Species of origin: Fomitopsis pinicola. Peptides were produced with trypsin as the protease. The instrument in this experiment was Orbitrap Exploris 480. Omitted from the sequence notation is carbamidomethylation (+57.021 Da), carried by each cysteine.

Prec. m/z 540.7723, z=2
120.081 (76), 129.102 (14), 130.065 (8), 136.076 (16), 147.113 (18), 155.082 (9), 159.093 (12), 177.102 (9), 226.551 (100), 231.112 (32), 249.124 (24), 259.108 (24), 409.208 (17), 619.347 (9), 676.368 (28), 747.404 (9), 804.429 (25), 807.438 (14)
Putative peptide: EFGAGPLFDK - 99%
Mods: none; Formula: C51H73N11O15; Calculated mass: 1079.5288 Da; Mass error: +1.2 ppm; Share of listed intensity explained: 57%; Bond coverage: 6 of 9; Measured neutral mass: 1079.530 Da; Stretches of unproven order: E1-F2, P6-L7, F8-D9
Peaks accounted for:
immonium F	120.081
y1-H2O	129.102
y1	147.113
int. GP	155.082
a2	249.124
b2-H2O	259.108
y3	409.208
y5	619.347
y6	676.368
y7	747.404
y8	804.429